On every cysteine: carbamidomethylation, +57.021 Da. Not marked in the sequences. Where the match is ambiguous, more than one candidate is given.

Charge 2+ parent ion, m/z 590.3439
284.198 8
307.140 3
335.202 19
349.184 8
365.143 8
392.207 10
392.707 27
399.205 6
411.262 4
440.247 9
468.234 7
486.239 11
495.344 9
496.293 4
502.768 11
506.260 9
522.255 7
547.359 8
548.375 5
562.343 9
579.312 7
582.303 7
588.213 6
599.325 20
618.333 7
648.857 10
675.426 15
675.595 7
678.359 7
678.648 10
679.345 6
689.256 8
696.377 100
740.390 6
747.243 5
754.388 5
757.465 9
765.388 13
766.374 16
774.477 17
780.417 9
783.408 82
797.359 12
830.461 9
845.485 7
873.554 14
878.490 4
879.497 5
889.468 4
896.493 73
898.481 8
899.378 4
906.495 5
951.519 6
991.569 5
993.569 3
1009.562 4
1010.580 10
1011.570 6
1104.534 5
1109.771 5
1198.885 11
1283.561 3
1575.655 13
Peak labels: y3 at 399.205; y4 at 486.239; y5 at 599.325; y6 at 696.377; y7 at 783.408; y7²⁺ at 392.207; y8 at 896.493; b3 at 284.198; y4-H2O at 468.234; y5-NH3 at 582.303; y6-H2O at 678.359; y6-NH3 at 679.345; y7-NH3 at 766.374; y8-H2O at 878.490; y9-H2O at 991.569; LLSP internal at 411.262
Peptide call: AVLLSPLSHSR (prob. 0.99)
Modified residues: none
Error: -3.3 ppm
Explained intensity: 48%
Backbone bonds with an ion: 6 of 10

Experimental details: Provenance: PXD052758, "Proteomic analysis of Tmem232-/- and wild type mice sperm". The sample was taken from Mus musculus. Proteins were subjected to digestion with trypsin. For these measurements the instrument was timsTOF Pro. Fragments with a clear isotope pattern were recalculated as singly charged ions.